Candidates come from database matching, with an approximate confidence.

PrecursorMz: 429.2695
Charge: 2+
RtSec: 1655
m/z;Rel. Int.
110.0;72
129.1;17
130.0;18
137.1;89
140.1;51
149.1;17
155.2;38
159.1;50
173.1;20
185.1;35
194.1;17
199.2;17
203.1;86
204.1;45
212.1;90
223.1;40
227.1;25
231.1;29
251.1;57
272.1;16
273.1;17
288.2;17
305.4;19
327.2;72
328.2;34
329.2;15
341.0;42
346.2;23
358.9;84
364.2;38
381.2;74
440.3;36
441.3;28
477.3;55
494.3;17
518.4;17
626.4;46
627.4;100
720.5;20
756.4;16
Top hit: HLILPEK[+8.0142]
ID confidence: 99%
Alternative assignments: -
PTMs: a heavy SILAC label on K7
Elemental formula: C34[13C]6H68N8[15N]2O10
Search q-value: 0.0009
Protein match: U5 small nuclear ribonucleoprotein 200 kDa helicase (SNRNP200, O75643)
Protein positions: 1288-1294
Taxon: Homo sapiens
Measured neutral mass: 856.524 Da
What each peak is: y1-H2O at 137.1, y3 at 381.2, b2 at 251.1, b4 at 477.3, a2 at 223.1, y1 at 155.2, b3 at 364.2, b3-H2O at 346.2, y6 at 720.5, y4 at 494.3

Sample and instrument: The sample analysed here came from Homo sapiens. SILAC-labelled HEK293 Flp-In T-REx cells, siRNA knockdown for 72 h, equal lysate amounts mixed, urea lysis, reduction/alkylation, tryptic in-solution digestion; Vanquish Neo UHPLC coupled to Orbitrap Ascend Tribrid. Protein digestion was performed with trypsin. Instrument: Orbitrap Ascend; fragmentation: HCD. Fragments were measured at unit resolution, so match them within 0.5 m/z.